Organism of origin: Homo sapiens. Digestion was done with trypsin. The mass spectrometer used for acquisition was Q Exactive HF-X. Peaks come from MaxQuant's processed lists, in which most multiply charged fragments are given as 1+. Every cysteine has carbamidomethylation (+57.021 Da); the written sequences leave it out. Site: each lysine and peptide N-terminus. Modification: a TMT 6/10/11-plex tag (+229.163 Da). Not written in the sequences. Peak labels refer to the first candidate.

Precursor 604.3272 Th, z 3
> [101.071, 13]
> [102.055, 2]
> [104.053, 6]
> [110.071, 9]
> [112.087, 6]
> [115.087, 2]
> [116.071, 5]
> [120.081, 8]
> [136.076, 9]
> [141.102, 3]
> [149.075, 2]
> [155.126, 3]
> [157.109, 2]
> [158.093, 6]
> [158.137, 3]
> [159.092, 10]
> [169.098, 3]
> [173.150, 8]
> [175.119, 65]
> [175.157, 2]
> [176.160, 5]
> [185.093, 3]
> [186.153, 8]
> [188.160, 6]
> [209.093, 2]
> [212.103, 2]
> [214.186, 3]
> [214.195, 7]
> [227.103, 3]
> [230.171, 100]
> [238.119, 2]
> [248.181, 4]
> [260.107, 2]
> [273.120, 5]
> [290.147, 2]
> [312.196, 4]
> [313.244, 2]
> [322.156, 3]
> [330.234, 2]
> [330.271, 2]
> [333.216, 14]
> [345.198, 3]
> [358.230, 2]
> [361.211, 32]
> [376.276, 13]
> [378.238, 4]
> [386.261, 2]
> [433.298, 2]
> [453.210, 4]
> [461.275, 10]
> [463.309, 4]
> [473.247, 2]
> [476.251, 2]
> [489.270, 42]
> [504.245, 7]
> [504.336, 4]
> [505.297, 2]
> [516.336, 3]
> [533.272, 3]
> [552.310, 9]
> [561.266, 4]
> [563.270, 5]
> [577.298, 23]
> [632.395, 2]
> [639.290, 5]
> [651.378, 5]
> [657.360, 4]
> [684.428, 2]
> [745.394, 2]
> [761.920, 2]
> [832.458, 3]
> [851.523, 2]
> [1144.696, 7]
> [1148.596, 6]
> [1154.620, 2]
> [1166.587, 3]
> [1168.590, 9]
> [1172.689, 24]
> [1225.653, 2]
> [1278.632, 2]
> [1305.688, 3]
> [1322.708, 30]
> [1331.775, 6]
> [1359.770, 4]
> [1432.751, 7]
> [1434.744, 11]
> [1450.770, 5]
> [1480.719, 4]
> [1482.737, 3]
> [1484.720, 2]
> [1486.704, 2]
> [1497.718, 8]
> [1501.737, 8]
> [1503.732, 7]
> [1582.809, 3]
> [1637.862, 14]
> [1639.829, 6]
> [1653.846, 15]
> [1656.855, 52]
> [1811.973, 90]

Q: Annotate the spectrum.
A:
101.071  imm(Q)
104.053  imm(M)
112.087  imm(R-NH3)
136.076  imm(Y)
157.109  y1-H2O
158.093  y1-NH3
159.092  imm(W)
175.119  y1
230.171  intact tag
273.120  y2-NH3
290.147  y2
333.216  a1
361.211  b1
453.210  y3
461.275  a2
489.270  b2
516.336  internal SAK
639.290  y4
657.360  b4
684.428  internal PASAK
1144.696  a7
1154.620  y7
1172.689  b7
1225.653  y8
1305.688  y9-NH3
1322.708  y9
1432.751  y10-H2O
1450.770  y10

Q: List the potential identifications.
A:
  MQPASAKWYDR [confident, 99%]

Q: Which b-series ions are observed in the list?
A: b1, b2, b4 and b7.

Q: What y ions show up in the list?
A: y1, y2, y3, y4, y7, y8, y9 and y10.

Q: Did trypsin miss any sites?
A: 1 found, after K7.